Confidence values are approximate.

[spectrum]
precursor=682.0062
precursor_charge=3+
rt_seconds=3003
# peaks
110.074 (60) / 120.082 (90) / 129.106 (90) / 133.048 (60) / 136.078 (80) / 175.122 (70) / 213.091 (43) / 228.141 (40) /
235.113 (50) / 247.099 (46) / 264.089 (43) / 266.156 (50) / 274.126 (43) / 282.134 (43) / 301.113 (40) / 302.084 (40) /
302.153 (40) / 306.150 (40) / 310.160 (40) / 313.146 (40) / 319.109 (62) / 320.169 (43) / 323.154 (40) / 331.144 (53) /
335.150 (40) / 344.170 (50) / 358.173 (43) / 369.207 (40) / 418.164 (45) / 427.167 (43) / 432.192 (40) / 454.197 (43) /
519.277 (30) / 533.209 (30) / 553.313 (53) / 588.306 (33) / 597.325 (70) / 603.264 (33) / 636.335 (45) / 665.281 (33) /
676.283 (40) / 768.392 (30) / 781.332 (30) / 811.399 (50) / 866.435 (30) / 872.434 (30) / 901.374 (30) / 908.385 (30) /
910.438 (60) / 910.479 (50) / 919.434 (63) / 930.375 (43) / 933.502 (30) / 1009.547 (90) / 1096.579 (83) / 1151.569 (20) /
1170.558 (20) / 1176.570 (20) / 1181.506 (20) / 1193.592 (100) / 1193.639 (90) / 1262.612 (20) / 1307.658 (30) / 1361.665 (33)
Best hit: ASC[+57.0215]FTGLNPSVVEEYSKR (probable)
Modifications: carbamidomethylation on C3
Elemental formula: C88H138N24O30S
Theoretical neutral mass: 2042.9731 Da
Precursor mass error: +11.5 ppm
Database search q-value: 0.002
Source protein: Structural maintenance of chromosomes protein 5 (Smc5, Q8CG46)
Precursor neutral mass: 2042.997 Da
Order not shown by the fragments: A1-C3, F4-L7, Y15-K17
Ion assignments:
imm. F 120.082
imm. Y 136.078
y1 175.122
internal FTG 306.150
b3 319.109
y4 553.313
y10-H2O++ 588.306
y10++ 597.325
y6 811.399
y7 910.479
y8 1009.547
y9 1096.579
y10-NH3 1176.570
y10 1193.639
y11 1307.658

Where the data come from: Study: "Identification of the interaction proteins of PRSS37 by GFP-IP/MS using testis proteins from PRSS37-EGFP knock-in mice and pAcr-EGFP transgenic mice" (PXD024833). Derived from Mus musculus. Proteins were proteolysed with trypsin. Acquisition instrument: TripleTOF 5600.